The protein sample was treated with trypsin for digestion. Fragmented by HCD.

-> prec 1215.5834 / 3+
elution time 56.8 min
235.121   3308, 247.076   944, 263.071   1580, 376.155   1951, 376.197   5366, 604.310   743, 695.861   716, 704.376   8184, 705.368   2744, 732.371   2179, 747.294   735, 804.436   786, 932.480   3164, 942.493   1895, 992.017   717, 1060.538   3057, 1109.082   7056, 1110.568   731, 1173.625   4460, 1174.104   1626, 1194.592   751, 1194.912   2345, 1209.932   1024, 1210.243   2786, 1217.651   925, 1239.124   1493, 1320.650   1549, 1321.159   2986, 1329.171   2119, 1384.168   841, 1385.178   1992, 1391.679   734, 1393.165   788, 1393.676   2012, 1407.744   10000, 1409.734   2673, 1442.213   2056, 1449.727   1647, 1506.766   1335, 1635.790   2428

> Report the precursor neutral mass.
With 1.00728 as the proton mass, (m/z − 1.00728) × 3 = 3643.728 Da.

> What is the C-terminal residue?
R, arginine.

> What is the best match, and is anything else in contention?
M[+15.9949]DLSGNEIEYMEPHVFETVPHLQSLQLDSNR (prob. 98%)

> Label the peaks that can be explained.
internal PH: 235.121
b2: 263.071
b3: 376.155
y3: 376.197
y5: 604.310
y12-NH3(2+): 695.861
y12(2+): 704.376
y6: 732.371
y14(2+): 804.436
y8: 932.480
y16(2+): 942.493
y17(2+): 992.017
y9: 1060.538
y19(2+): 1109.082
y10: 1173.625
y21(2+): 1239.124
y22(2+): 1320.650
y22(2+)+i: 1321.159
y23(2+): 1385.178
y12: 1407.744

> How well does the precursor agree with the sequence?
Error +9.9 ppm vs. calculated m/z 1215.5714.